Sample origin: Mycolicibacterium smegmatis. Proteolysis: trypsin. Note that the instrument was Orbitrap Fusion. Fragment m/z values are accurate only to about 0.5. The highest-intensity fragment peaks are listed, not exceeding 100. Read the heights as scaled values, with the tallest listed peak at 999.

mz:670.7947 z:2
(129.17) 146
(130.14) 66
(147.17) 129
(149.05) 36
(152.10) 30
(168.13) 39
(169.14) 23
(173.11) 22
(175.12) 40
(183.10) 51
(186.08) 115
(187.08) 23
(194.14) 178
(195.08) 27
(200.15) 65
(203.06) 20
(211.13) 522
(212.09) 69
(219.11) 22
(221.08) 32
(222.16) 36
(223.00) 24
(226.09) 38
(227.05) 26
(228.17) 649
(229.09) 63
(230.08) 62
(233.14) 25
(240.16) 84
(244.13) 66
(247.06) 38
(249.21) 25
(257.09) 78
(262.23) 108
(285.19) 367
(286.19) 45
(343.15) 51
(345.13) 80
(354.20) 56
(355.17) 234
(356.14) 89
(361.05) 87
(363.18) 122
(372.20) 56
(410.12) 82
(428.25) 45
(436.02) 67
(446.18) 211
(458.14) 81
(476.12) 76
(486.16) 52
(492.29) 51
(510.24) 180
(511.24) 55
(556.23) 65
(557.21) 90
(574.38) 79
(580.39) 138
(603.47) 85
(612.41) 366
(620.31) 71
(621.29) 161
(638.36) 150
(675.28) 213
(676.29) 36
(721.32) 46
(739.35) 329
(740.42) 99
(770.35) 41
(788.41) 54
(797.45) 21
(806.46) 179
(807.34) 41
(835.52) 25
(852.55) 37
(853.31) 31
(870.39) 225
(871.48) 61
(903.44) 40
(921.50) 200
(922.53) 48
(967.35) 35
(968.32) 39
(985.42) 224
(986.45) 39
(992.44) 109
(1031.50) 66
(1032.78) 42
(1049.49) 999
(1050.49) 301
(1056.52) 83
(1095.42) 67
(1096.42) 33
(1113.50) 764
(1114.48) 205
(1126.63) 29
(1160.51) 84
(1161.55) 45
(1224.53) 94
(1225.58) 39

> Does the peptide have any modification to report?
Yes, specifically oxidation on M9.

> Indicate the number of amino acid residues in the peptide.
Peptide length = 12 residues.

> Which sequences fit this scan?
VQGADMTQM[+15.9949]TDK - 0.99

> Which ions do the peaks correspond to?
129.17 y1-H2O | 147.17 y1 | 200.15 a2 | 211.13 b2-NH3 | 228.17 b2 | 244.13 y2-H2O | 257.09 a3 | 262.23 y2 | 285.19 b3 | 345.13 y3-H2O | 363.18 y3 | 492.29 y4-H2O | 510.24 y4 | 511.24 y4 M+1 | 557.21 y10++ | 612.41 y11-H2O++ | 620.31 y5-H2O | 621.29 y5-NH3 or y11++ | 638.36 y5 | 721.32 y6-H2O | 739.35 y6 | 740.42 y6 M+1 | 870.39 y7 | 871.48 y7 M+1 | 967.35 y8-H2O | 985.42 y8 | 986.45 y8 M+1 | 1056.52 y9 | 1095.42 y10-H2O | 1113.50 y10 | 1114.48 y10 M+1 | 1224.53 y11-NH3 | 1225.58 y11-NH3 M+1

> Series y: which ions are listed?
y1, y2, y3, y4, y5, y6, y7, y8, y9 and y10.

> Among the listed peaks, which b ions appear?
b2 and b3.

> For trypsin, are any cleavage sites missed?
No site was missed.

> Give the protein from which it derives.
Broad-specificity linear acyl-CoA dehydrogenase FadE5 (fadE5, Q3L887), residues 327 to 338.